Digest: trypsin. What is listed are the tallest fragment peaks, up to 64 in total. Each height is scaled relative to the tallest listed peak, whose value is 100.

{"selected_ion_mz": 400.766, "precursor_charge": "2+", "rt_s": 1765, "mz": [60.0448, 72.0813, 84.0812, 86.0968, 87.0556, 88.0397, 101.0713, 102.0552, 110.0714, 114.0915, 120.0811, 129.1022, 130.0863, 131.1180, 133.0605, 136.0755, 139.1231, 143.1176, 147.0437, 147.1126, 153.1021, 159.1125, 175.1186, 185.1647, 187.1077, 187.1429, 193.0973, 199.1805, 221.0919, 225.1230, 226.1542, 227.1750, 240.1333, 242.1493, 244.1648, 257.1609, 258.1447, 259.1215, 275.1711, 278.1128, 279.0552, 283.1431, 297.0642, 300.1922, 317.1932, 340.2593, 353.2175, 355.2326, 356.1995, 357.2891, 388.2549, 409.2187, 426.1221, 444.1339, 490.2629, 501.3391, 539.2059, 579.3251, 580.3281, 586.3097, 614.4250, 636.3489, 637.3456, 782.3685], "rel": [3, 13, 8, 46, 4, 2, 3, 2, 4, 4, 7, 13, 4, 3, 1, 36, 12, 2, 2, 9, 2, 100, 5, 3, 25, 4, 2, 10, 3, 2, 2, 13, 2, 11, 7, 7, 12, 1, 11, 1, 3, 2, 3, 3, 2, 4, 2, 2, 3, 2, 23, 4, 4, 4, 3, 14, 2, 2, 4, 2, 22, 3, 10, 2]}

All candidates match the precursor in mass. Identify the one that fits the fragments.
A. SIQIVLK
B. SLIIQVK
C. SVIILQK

The answer is C, SVIILQK. Looking at matched b and y ions, we get 1 for A, 2 for B and 7 for C.

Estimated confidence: 99%
Assignments: y1 at 147.1126, y2 at 275.1711, y3 at 388.2549, y4 at 501.3391, y5 at 614.4250, b2 at 187.1077, b3 at 300.1922, y1-H2O at 129.1022, y1-NH3 at 130.0863, y2-H2O at 257.1609, y2-NH3 at 258.1447, a1 at 60.0448, a2 at 159.1125, internal II-CO at 199.1805, internal II at 227.1750, internal LQ at 242.1493, internal IIL at 340.2593, internal ILQ at 355.2326, immonium V at 72.0813, immonium K-NH3 at 84.0812, immonium L/I at 86.0968, immonium Q at 101.0713
Further peaks fit a co-eluting peptide: YGGISFR, charge 2, m/z 400.21; its peaks: y1 at 175.1186, b2 at 221.0919, b3 at 278.1128, y3 at 409.2187, y5 at 579.3251, y6 at 636.3489